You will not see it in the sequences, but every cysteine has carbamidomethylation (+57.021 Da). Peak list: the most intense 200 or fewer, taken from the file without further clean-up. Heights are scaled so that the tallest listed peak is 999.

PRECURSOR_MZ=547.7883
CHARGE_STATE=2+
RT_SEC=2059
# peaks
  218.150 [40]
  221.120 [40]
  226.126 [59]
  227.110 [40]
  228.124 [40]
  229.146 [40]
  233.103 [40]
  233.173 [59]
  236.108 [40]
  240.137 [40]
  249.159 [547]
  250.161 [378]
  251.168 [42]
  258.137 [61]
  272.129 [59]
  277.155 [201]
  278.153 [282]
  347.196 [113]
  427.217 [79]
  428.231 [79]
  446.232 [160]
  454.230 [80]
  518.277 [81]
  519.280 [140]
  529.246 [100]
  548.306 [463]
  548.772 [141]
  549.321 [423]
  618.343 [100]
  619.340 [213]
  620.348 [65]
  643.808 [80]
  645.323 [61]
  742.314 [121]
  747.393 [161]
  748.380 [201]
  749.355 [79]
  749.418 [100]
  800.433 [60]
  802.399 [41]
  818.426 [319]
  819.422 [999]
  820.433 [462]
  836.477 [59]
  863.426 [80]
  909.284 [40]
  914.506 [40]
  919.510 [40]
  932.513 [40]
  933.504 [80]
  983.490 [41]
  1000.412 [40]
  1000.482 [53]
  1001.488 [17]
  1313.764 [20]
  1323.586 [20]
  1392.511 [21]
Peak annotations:
249.159 a2
277.155 b2
347.196 y3
519.280 y5
618.343 y6
747.393 y7
748.380 b7
818.426 y8
819.422 b8
820.433 b8 M+1
Putative peptide: YLAEVATAEK
Estimated confidence: 99%
Modifications: none
Calculated monoisotopic mass: 1093.5655 Da
Intensity explained: 43%
Measured neutral mass: 1093.562 Da

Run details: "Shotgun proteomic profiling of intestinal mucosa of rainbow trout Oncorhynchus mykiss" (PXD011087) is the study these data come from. organism=Oncorhynchus mykiss. Experimental condition: material: posterior intestinal mucosa; treatment: Yersinia ruckeri biotype 2 (A7959-11) bath exposure; time: 3 days post exposure; extract: FASP tryptic digest. The digestion used trypsin. Instrument: TripleTOF 5600.